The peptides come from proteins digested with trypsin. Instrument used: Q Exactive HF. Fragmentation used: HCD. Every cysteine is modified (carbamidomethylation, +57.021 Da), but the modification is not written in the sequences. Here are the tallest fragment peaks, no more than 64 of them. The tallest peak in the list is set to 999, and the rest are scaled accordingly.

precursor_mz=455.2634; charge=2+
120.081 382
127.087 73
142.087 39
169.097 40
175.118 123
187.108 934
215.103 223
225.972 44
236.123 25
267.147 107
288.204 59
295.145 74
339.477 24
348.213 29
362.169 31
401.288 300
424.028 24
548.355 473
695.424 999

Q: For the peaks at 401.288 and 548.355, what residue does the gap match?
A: The gap amounts to 147.067; the matching residue is phenylalanine (F) at residue mass 147.068.

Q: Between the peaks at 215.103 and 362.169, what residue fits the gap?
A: That is a gap of 147.066, so it matches phenylalanine (F) (residue mass 147.068).

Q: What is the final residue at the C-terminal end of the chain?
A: It is arginine (R).

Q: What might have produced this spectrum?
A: DVFFLLR
Conf.: 0.99

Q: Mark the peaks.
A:
ion	m/z
y1 +R	175.118
y2 +L	288.204
y3 +L	401.288
y4 +F	548.355
y5 +F	695.424
y5(2+)	348.213
b2 +DV	215.103
b3 +F	362.169
a2	187.108
internal-FF-CO	267.147
internal-FF	295.145
imm(F)	120.081

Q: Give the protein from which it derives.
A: long-chain-fatty-acid--CoA ligase (F2P81_009300, A0A6A4SUB2), residues 264 to 270 (shared; other genes: 1).

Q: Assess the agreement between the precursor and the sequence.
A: Error +0.3 ppm vs. calculated m/z 455.2633.

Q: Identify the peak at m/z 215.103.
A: The peak at m/z 215.103 is b2: the first 2 residues (DV), charge 1+.